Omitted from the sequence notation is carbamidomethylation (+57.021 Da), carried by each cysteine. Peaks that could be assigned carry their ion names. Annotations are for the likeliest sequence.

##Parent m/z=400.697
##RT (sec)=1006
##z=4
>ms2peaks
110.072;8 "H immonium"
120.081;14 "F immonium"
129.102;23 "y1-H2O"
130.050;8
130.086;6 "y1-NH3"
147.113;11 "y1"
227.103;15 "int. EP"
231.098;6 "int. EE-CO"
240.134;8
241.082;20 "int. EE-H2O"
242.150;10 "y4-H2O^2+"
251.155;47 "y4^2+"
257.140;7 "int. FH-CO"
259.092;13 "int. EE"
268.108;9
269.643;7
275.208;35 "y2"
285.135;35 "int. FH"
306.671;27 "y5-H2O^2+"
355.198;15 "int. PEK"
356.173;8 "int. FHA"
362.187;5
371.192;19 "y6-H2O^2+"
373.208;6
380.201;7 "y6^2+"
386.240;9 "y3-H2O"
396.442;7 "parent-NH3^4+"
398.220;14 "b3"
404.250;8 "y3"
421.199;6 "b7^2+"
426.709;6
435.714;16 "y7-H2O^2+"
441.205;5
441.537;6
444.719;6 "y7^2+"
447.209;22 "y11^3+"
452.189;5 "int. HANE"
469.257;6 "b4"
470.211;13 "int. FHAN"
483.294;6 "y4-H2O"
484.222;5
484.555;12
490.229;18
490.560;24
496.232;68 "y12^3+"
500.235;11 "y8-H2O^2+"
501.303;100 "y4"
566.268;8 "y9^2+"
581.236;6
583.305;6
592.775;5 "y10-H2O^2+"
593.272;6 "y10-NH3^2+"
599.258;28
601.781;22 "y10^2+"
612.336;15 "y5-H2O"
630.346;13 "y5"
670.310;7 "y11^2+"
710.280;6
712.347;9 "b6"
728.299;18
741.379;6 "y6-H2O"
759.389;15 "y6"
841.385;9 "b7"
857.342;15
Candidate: LFHANEEEEPEKK (prob. 0.99)
Modified residues: none
Explained intensity: 79%
Neutral mass: 1598.759 Da
Order taken from the database: N5-E6

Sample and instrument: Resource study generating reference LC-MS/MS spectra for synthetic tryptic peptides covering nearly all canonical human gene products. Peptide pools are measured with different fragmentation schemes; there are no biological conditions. Recorded for this sample: run type: standard. How were the ions fragmented? By HCD. Material: synthetic peptides.